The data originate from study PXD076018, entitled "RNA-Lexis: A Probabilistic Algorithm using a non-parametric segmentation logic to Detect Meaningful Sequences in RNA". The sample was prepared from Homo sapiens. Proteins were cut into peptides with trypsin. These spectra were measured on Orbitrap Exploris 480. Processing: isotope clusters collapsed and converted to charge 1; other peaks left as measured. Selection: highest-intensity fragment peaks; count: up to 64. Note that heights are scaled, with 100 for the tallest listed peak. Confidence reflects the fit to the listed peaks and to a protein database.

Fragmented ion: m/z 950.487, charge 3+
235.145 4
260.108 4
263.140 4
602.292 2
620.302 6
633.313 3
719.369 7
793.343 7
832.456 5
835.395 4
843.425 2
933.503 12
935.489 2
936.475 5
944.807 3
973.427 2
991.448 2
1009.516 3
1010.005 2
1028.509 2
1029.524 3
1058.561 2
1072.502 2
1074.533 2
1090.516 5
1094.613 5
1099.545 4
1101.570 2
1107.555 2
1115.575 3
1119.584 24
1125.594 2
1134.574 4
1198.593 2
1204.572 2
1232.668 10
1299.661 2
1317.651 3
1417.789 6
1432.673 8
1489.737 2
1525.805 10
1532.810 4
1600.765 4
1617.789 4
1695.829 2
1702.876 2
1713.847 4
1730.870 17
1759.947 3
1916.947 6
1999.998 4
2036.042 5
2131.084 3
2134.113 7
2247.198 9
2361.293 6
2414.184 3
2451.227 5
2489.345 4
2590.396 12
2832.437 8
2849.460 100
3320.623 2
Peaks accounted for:
| m/z | ion |
|---|---|
| 620.30 | y5 |
| 719.37 | y6 |
| 832.46 | y7 |
| 933.50 | y8 |
| 1119.58 | y9 |
| 1232.67 | y10 |
| 1417.79 | y11 |
| 1532.81 | y12 |
| 1759.95 | y14 |
| 2451.23 | y20 |
| 633.31 | b5 |
| 793.34 | b6 |
| 991.45 | b8 |
| 1090.52 | b9 |
| 1204.57 | b10 |
| 1317.65 | b11 |
| 1432.67 | b12 |
| 1617.79 | b13 |
| 1730.87 | b14 |
| 1916.95 | b15 |
| 1009.52 | b16++ |
| 2131.08 | b17 |
| 1115.58 | b18++ |
| 602.29 | y5-H2O |
| 1101.57 | y9-H2O |
| 973.43 | b8-H2O |
| 1072.50 | b9-H2O |
| 1600.77 | b13-NH3 |
| 1713.85 | b14-NH3 |
| 2000.00 | b16-H2O |
| 1702.88 | a14 |
| 944.81 | parent-NH3+++ |
| 2849.46 | parent |
Plausible peptides:
1. RNQSFC(cam)PTVNLDK(cam)LWTLVSEQTR, 0.90
Calculated mass: 2848.4290 Da; Share of listed intensity explained: 68%; Backbone bonds with an ion: 14 of 22; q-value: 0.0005; Source protein: Large ribosomal subunit protein uL15 (RPL27A, P46776); Protein's organism: Homo sapiens